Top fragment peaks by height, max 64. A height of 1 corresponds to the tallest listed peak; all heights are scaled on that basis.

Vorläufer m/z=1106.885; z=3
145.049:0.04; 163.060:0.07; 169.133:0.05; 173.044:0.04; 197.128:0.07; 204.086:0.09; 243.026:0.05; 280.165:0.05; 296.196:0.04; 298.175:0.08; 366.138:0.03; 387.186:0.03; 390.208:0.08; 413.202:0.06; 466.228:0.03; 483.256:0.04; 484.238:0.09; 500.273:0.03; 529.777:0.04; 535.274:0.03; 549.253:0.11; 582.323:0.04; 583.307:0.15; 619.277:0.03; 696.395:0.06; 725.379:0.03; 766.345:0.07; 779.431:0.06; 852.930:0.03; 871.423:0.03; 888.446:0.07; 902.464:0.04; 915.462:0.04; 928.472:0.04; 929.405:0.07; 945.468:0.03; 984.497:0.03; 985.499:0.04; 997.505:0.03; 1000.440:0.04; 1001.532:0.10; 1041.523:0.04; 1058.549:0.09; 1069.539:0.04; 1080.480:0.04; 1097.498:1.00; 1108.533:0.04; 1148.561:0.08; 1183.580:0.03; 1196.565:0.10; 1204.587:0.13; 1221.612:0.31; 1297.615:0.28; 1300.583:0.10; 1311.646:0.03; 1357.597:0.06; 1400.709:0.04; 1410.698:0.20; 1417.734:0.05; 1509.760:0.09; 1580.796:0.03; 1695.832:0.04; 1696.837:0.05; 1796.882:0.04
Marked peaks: -
Possible identities: no reliable match
Measured neutral mass: 3317.633 Da

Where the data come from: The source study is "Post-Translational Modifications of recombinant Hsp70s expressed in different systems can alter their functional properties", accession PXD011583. The sample: extract: in-gel trypsin digest. Instrument of acquisition: Q Exactive.